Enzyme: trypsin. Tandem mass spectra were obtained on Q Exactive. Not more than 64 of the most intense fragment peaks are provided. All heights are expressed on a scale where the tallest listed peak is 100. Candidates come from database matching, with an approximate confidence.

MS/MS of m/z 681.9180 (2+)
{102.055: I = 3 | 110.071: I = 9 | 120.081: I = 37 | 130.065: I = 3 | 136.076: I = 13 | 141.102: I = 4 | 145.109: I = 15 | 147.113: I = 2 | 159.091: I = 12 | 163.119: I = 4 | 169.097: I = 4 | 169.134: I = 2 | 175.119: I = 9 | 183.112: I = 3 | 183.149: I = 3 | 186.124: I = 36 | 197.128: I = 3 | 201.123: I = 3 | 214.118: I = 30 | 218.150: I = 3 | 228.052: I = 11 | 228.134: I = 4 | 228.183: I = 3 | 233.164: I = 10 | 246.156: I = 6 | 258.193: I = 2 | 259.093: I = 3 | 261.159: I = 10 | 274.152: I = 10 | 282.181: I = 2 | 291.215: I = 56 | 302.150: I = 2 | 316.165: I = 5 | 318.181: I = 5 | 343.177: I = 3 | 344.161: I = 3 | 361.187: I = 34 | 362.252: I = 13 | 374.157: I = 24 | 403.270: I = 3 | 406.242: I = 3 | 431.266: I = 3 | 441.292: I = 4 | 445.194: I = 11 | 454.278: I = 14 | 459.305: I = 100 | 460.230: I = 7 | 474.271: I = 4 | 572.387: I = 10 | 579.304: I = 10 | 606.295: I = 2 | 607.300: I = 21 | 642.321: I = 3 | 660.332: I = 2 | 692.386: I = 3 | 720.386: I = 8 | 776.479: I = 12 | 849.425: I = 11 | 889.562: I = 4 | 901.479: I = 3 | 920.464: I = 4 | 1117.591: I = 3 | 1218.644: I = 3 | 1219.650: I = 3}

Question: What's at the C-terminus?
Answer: The residue is lysine (K).

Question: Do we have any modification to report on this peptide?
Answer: Yes: an iTRAQ 4-plex tag on K11.

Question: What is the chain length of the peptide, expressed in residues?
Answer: Length: 11 residues.

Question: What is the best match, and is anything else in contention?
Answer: NVFLLGFIPAK[iTRAQ4plex], 0.99

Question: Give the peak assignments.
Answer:
459.305  y3
291.215  y1
120.081  imm F
186.124  a2
361.187  b3
214.118  b2
145.109  tag ion
362.252  y2
776.479  y6
233.164  int FL-CO
261.159  int FL
572.387  y4
318.181  int LGF
474.271  b4
169.097  int PA
889.562  y7
141.102  int PA-CO
441.292  y3-H2O
344.161  b3-NH3
431.266  int FLLG
343.177  b3-H2O
282.181  int IPA

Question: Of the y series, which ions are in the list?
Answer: y1, y2, y3, y4, y6 and y7.

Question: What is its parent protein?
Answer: Regulator of nonsense transcripts 1 (Upf1, Q9EPU0), residues 185 to 195.

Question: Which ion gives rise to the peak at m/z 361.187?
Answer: m/z 361.187: b3, the first 3 residues (NVF), charge 1+.

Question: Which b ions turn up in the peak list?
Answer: b2, b3 and b4.